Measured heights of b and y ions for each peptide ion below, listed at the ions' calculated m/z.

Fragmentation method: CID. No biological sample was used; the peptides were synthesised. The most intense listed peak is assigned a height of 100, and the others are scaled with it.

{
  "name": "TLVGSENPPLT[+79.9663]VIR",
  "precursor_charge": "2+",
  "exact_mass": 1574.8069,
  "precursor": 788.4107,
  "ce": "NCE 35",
  "peak_list": [[288.2030, 3.0, "y2"], [314.2074, 3.0, "b3"], [371.2289, 3.0, "b4"], [387.2714, 3.0, "y3"], [438.2411, 2.0, "y7^2+"], [458.2609, 2.0, "b5"], [495.2626, 2.0, "y8^2+"], [559.7839, 2.0, "y9^2+"], [568.2855, 5.0, "y4"], [587.3035, 5.0, "b6"], [603.2999, 3.0, "y10^2+"], [631.8107, 3.0, "y11^2+"], [681.3695, 35.0, "y5"], [701.3464, 32.0, "b7"], [737.8869, 5.0, "y13^2+"], [778.4222, 26.0, "y6"], [798.3992, 1.0, "b8"], [875.4750, 100.0, "y7"], [895.4520, 1.0, "b9"], [989.5179, 14.0, "y8"], [1008.5360, 3.0, "b10"], [1118.5605, 4.0, "y9"], [1205.5925, 2.0, "y10"], [1262.6140, 12.0, "y11"], [1288.6184, 2.0, "b12"], [1361.6825, 3.0, "y12"], [1401.7025, 3.0, "b13"]]
}

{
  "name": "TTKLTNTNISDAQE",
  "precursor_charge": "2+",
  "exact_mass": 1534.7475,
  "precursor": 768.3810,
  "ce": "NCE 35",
  "peak_list": [[276.1190, 12.0, "y2"], [331.1976, 6.0, "b3"], [347.1561, 11.0, "y3"], [444.2816, 16.0, "b4"], [462.1831, 8.0, "y4"], [494.2771, 2.0, "b9^2+"], [537.7931, 2.0, "b10^2+"], [545.3293, 23.0, "b5"], [549.2151, 51.0, "y5"], [595.3066, 7.0, "b11^2+"], [630.8251, 14.0, "b12^2+"], [659.3723, 31.0, "b6"], [662.2991, 25.0, "y6"], [667.3333, 10.0, "y12^2+"], [694.8544, 94.0, "b13^2+"], [717.8572, 4.0, "y13^2+"], [760.4199, 26.0, "b7"], [776.3421, 5.0, "y7"], [874.4629, 21.0, "b8"], [877.3898, 23.0, "y8"], [987.5469, 100.0, "b9"], [991.4327, 22.0, "y9"], [1074.5790, 23.0, "b10"], [1092.4803, 14.0, "y10"], [1189.6060, 30.0, "b11"], [1205.5645, 13.0, "y11"], [1260.6431, 42.0, "b12"], [1333.6594, 4.0, "y12"], [1388.7015, 2.0, "b13"]]
}

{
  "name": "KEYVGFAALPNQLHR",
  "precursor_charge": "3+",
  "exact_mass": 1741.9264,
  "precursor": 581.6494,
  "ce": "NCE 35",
  "peak_list": [[175.1190, 2.0, "y1"], [312.1779, 5.0, "y2"], [382.7117, 58.0, "y6^2+"], [398.2054, 6.0, "b7^2+"], [421.2082, 1.0, "b3"], [425.2619, 8.0, "y3"], [433.7240, 7.0, "b8^2+"], [439.2538, 9.0, "y7^2+"], [474.7723, 4.0, "y8^2+"], [490.2660, 2.0, "b9^2+"], [510.2909, 2.0, "y9^2+"], [520.2766, 2.0, "b4"], [553.3205, 7.0, "y4"], [612.3358, 7.0, "y11^2+"], [659.8431, 3.0, "b12^2+"], [661.8701, 3.0, "y12^2+"], [667.3634, 8.0, "y5"], [724.3665, 5.0, "b6"], [743.4017, 19.0, "y13^2+"], [764.4162, 100.0, "y6"], [784.9146, 8.0, "b14^2+"], [795.4036, 11.0, "b7"], [807.9230, 48.0, "y14^2+"], [866.4407, 36.0, "b8"], [877.5002, 5.0, "y7"], [948.5374, 3.0, "y8"], [979.5247, 21.0, "b9"], [1019.5745, 2.0, "y9"]]
}

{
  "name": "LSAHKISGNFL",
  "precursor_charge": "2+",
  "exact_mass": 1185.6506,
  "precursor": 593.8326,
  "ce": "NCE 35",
  "peak_list": [[201.1234, 2.0, "b2"], [279.1703, 9.0, "y2"], [325.7029, 2.0, "b6^2+"], [389.7265, 5.0, "y7^2+"], [393.2133, 2.0, "y3"], [409.2194, 6.0, "b4"], [450.2347, 4.0, "y4"], [454.7511, 26.0, "b9^2+"], [458.2560, 17.0, "y8^2+"], [493.7745, 31.0, "y9^2+"], [528.2853, 100.0, "b10^2+"], [537.2667, 40.0, "y5"], [650.3508, 20.0, "y6"], [737.4304, 8.0, "b7"], [778.4457, 17.0, "y7"], [794.4519, 3.0, "b8"], [908.4948, 12.0, "b9"], [915.5047, 9.0, "y8"], [986.5418, 5.0, "y9"], [1055.5632, 4.0, "b10"], [1073.5739, 2.0, "y10"]]
}

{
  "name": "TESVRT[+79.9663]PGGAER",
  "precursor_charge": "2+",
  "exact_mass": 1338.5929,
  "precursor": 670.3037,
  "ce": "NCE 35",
  "peak_list": [[304.1616, 1.0, "y2"], [375.1987, 2.0, "y3"], [426.1866, 1.0, "b7^2+"], [432.2201, 5.0, "y4"], [462.2084, 1.0, "y8^2+"], [489.2416, 1.0, "y5"], [511.7426, 1.0, "y9^2+"], [555.2586, 22.0, "y10^2+"], [573.2991, 5.0, "b5"], [583.2479, 1.0, "b11^2+"], [586.2944, 100.0, "y6"], [619.7799, 1.0, "y11^2+"], [754.3131, 17.0, "b6"], [908.3873, 3.0, "b8"], [923.4095, 1.0, "y8"], [1036.4459, 1.0, "b10"], [1165.4885, 3.0, "b11"]]
}

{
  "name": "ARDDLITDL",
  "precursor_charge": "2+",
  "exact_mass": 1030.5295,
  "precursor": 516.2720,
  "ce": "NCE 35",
  "peak_list": [[229.6033, 3.0, "b4^2+"], [247.1288, 27.0, "y2"], [342.6874, 8.0, "b6^2+"], [343.1725, 2.0, "b3"], [348.1765, 51.0, "y3"], [393.2112, 4.0, "b7^2+"], [450.7247, 93.0, "b8^2+"], [458.1994, 3.0, "b4"], [461.2606, 11.0, "y4"], [480.7535, 1.0, "y8^2+"], [571.2834, 13.0, "b5"], [684.3675, 100.0, "b6"], [689.3716, 7.0, "y6"], [785.4152, 48.0, "b7"], [900.4421, 36.0, "b8"]]
}

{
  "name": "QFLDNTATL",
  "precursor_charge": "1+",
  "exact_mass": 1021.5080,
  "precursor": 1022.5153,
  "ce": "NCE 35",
  "peak_list": [[389.2183, 7.1, "b3"], [504.2453, 16.7, "b4"], [519.2773, 7.1, "y5"], [618.2882, 21.4, "b5"], [634.3043, 11.9, "y6"], [719.3359, 31.0, "b6"], [747.3883, 31.0, "y7"], [790.3730, 85.7, "b7"], [891.4207, 100.0, "b8"], [894.4567, 4.8, "y8"]]
}

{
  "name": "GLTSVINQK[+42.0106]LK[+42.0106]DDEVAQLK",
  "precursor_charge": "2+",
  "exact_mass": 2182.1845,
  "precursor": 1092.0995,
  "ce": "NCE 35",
  "peak_list": [[388.2554, 12.0, "y3"], [458.2609, 20.0, "b5"], [459.2926, 45.0, "y4"], [492.2797, 4.0, "b9^2+"], [544.2852, 1.0, "y9^2+"], [548.8217, 7.0, "b10^2+"], [558.3610, 19.0, "y5"], [571.3450, 14.0, "b6"], [633.8745, 16.0, "b11^2+"], [685.3879, 15.0, "b7"], [685.8799, 4.0, "y11^2+"], [687.4036, 25.0, "y6"], [691.3879, 3.0, "b12^2+"], [748.9014, 3.0, "b13^2+"], [802.4305, 23.0, "y7"], [806.9307, 33.0, "y13^2+"], [813.4465, 27.0, "b8"], [862.9569, 55.0, "b15^2+"], [898.4755, 15.0, "b16^2+"], [913.0069, 8.0, "y15^2+"], [917.4575, 97.0, "y8"], [956.5229, 18.0, "y16^2+"], [962.5048, 13.0, "b17^2+"], [983.5520, 37.0, "b9"], [1007.0468, 24.0, "y17^2+"], [1019.0468, 58.0, "b18^2+"], [1063.5887, 7.0, "y18^2+"], [1087.5630, 2.0, "y9"], [1096.6361, 3.0, "b10"], [1200.6471, 85.0, "y10"], [1266.7416, 24.0, "b11"], [1370.7526, 56.0, "y11"], [1381.7686, 26.0, "b12"], [1496.7955, 20.0, "b13"], [1498.8112, 28.0, "y12"], [1612.8541, 100.0, "y13"], [1625.8381, 18.0, "b14"], [1724.9065, 32.0, "b15"], [1725.9381, 54.0, "y14"], [1795.9436, 21.0, "b16"], [1924.0022, 26.0, "b17"]]
}

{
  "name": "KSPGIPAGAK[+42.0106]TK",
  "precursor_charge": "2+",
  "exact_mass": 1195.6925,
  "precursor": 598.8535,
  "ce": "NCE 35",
  "peak_list": [[216.1343, 4.0, "b2"], [357.7109, 4.0, "y7^2+"], [414.2529, 2.0, "y8^2+"], [418.2660, 1.0, "y3"], [483.2926, 14.0, "b5"], [491.2900, 44.0, "y10^2+"], [525.8007, 2.0, "b11^2+"], [534.8060, 22.0, "y11^2+"], [546.3246, 3.0, "y5"], [580.3453, 2.0, "b6"], [617.3617, 2.0, "y6"], [714.4145, 100.0, "y7"], [827.4985, 2.0, "y8"], [884.5200, 4.0, "y9"], [949.5466, 2.0, "b10"], [981.5728, 40.0, "y10"], [1050.5942, 5.0, "b11"], [1068.6047, 13.0, "y11"]]
}

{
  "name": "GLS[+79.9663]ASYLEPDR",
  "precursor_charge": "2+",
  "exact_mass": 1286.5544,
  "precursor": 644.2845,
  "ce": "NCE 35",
  "peak_list": [[338.1112, 4.0, "b3"], [387.1987, 100.0, "y3"], [409.1483, 2.0, "b4"], [496.1803, 8.0, "b5"], [516.2413, 78.0, "y4"], [559.2317, 5.0, "y9^2+"], [615.7737, 15.0, "y10^2+"], [629.3253, 42.0, "y5"], [659.2437, 2.0, "b6"], [772.3277, 15.0, "b7"], [792.3887, 26.0, "y6"], [879.4207, 31.0, "y7"], [901.3703, 19.0, "b8"], [950.4578, 8.0, "y8"], [1113.4500, 2.0, "b10"], [1117.4562, 4.0, "y9"]]
}

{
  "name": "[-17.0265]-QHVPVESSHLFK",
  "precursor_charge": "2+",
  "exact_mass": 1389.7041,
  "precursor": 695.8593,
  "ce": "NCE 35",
  "peak_list": [[249.0982, 28.0, "b2"], [294.1812, 2.0, "y2"], [348.1666, 30.0, "b3"], [407.2653, 2.0, "y3"], [445.2194, 1.0, "b4"], [522.2797, 5.0, "y9^2+"], [544.3242, 6.0, "y4"], [549.2723, 2.0, "b10^2+"], [571.8138, 7.0, "y10^2+"], [622.8066, 2.0, "b11^2+"], [631.3562, 2.0, "y5"], [673.3304, 5.0, "b6"], [718.3882, 8.0, "y6"], [847.3945, 9.0, "b8"], [946.4993, 3.0, "y8"], [984.4534, 2.0, "b9"], [1043.5520, 100.0, "y9"], [1097.5375, 5.0, "b10"], [1142.6205, 4.0, "y10"], [1244.6058, 3.0, "b11"]]
}